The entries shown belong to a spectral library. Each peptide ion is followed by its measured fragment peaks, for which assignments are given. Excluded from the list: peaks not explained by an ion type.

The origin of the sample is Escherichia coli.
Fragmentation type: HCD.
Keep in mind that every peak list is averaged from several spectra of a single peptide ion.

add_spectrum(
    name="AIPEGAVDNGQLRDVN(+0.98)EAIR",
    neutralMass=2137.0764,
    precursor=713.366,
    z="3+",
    mass_to_charge=[157.133, 175.119, 185.128, 199.108, 227.102, 284.124, 355.161, 359.240, 454.230, 488.283, 636.341, 651.992, 693.360, 702.376, 750.873, 751.373, 800.407, 835.926, 864.436, 928.958, 977.484],
    rel=[0.49, 0.35, 0.14, 0.81, 0.66, 0.26, 0.24, 0.15, 0.11, 0.43, 0.18, 0.48, 0.47, 0.09, 0.23, 0.23, 0.24, 0.09, 1.00, 0.48, 0.36],
    annotation=["a2", "y1", "b2", "int PE-CO", "int PE", "int PEG", "int PEGA", "y3", "int PEGAV", "y4", "y11++", "y18+++", "y12++", "y6", "y13++", "y13++ iso1", "y14++", "y15++", "y16++", "y17++", "y18++"]
)
Match probability: 98%